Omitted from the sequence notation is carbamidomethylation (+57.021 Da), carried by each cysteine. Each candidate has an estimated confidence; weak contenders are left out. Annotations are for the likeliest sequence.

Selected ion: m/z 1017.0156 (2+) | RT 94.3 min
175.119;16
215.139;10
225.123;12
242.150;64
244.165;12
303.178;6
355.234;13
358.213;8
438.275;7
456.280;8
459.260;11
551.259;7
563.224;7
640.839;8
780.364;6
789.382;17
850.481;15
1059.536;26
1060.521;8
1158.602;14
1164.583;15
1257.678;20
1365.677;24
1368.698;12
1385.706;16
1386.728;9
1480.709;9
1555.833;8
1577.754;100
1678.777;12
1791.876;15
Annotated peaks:
175.12: y1
303.18: y2
850.48: y7
1365.68: y12
1480.71: y13
1577.75: y14
789.38: y14++
1791.88: y16
242.15: b2
355.23: b3
456.28: b4
225.12: b2-NH3
438.28: b4-H2O
215.14: int IT
Proposed sequence: LQITPDSNGEQFSSLIQR
Estimated probability: 99%
Modified residues: none
Molecular formula: C87H141N25O31
Theoretical neutral mass: 2032.0225 Da
Precursor error: -2.9 ppm
Intensity explained: 61%
Bonds covered: 8 of 17
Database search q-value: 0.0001
Protein match: E3 ubiquitin-protein ligase NEDD4-like (NEDD4L, Q96PU5)
Protein's organism: Homo sapiens
Precursor neutral mass: 2032.017 Da
Order not shown by the fragments: L1-Q2, S7-Q11, F12-I16

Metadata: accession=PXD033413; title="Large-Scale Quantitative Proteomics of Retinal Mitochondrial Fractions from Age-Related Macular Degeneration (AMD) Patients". organism=Homo sapiens. The sample: material: retinal pigment epithelium, organelle-enriched fraction; clinical group: no AMD (Minnesota Grading System stage 1). The peptides result from digestion with trypsin. The mass spectrometer was Orbitrap Fusion Lumos.